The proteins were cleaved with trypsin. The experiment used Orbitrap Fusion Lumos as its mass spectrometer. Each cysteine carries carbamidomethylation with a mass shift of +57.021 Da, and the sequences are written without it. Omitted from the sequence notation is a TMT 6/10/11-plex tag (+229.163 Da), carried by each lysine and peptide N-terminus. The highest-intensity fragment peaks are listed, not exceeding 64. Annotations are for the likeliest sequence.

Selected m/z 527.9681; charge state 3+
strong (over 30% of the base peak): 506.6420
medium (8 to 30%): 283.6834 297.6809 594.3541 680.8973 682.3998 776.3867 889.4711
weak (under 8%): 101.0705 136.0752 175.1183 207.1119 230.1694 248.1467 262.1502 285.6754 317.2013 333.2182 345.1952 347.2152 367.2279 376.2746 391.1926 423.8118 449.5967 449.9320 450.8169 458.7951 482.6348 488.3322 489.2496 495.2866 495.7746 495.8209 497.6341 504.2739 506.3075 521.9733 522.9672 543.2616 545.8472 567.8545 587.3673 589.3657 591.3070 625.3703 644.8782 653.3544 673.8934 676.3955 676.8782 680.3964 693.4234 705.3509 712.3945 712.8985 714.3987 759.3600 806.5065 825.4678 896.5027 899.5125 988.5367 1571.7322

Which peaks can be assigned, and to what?
ion	m/z
b3^2+	297.68
y7	776.39
y8	889.47
b3	594.35
b2^2+	248.15
b2	495.29
y6	705.35
cleaved tag	230.17
b4	693.42
b4^2+	347.22
b1	367.23
y5	591.31
y9	988.54
y3	391.19
y2	262.15
y1	175.12
y7-NH3	759.36
b4-NH3	676.40
Q immonium	101.07
b5	806.51
y4	504.27

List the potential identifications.
HQVVIANSIESR [99%]

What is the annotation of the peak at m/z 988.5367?
Peak at m/z 988.5367, assigned y9: the last 9 residues (VIANSIESR), charge 1+.